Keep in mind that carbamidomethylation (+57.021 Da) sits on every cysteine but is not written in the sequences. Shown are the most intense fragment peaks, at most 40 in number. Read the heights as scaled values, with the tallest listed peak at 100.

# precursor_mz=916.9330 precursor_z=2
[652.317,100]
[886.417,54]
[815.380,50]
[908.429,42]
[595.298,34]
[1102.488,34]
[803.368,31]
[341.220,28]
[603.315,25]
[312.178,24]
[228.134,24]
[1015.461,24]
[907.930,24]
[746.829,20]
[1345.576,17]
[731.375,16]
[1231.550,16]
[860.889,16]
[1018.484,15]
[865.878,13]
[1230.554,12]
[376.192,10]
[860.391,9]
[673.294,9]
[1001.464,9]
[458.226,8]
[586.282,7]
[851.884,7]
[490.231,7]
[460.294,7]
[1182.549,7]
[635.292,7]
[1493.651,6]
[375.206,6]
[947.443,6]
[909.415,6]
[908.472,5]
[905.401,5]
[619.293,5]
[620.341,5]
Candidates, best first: {"INLFDQSEAYGPADHR": 0.99}
Mods: none; Monoisotopic mass: 1831.8489 Da; Mass error: +1.4 ppm; Explained intensity: 90%; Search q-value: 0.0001; Observed mass: 1831.851 Da; Order not shown by the fragments: P12-D14, H15-R16
Ion assignments: 652.317 = y6 | 886.417 = y8 | 815.380 = y7 | 908.429 = parent-NH3(2+) | 595.298 = y5 | 1102.488 = y10 | 803.368 = y14(2+) | 341.220 = b3 | 603.315 = b5 | 312.178 = y2 | 228.134 = b2 | 1015.461 = y9 | 907.930 = parent-H2O(2+) | 746.829 = y13(2+) | 1345.576 = y12 | 731.375 = b6 | 1231.550 = y11 13C | 860.889 = y15(2+) 13C | 1018.484 = b9 | 1230.554 = y11 | 860.391 = y15(2+) | 673.294 = y12(2+) | 1001.464 = b9-NH3 | 586.282 = b5-NH3 | 851.884 = y15-NH3(2+) | 490.231 = internal NLFD | 635.292 = y6-NH3 | 375.206 = internal NLF | 947.443 = b8

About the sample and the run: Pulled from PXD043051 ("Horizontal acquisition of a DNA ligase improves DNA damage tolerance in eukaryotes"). Sample origin: Adineta vaga. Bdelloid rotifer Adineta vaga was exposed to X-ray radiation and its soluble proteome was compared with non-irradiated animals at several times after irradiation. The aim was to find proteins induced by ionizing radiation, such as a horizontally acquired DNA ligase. The sample: material: whole animal soluble protein extract. Protein cleavage by trypsin. The instrument in this experiment was timsTOF Pro.